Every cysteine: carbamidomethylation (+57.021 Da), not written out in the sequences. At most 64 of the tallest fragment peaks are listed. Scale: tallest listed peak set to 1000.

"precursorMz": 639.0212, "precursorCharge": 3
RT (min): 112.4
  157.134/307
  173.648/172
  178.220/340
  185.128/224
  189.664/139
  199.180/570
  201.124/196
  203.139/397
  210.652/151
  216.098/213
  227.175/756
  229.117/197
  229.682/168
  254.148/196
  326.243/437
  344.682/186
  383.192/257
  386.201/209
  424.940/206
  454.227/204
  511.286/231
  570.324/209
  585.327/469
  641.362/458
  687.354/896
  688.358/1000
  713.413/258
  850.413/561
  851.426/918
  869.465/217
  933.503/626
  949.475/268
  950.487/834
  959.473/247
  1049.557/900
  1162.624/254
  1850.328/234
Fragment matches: 933.50 -> y9, 585.33 -> y6, 641.36 -> b7, 203.14 -> y2, 157.13 -> a2, 713.41 -> y7, 383.19 -> b4-NH3, 185.13 -> b2, 869.47 -> b9, 386.20 -> int. ASQV, 570.32 -> b6, 454.23 -> int. PGVEA, 254.15 -> b3-H2O
Candidates:
#1 IASQVAALDLGYKPGVEAI (90%)
Elemental formula: C87H143N21O27
Calculated mass: 1914.0462 Da
Mass error: -2.3 ppm
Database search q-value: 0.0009
Species: Homo sapiens
Cleavage: one end was not made by the enzyme
Residues whose order the peaks leave open: I1-A2, S3-A6, L8-D9, G11-Y12, P14-E17, A18-I19

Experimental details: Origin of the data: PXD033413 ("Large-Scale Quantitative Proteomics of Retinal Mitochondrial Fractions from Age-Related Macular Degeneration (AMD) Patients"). Sampled organism(s): Homo sapiens. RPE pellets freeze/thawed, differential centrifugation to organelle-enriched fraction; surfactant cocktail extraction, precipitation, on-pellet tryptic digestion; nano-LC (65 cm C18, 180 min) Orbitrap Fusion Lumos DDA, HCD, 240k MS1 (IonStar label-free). Sample details: material: retinal pigment epithelium, organelle-enriched fraction; clinical group: early AMD (Minnesota Grading System stage 2). Peptides were produced with trypsin as the protease. The instrument in this experiment was Orbitrap Fusion Lumos.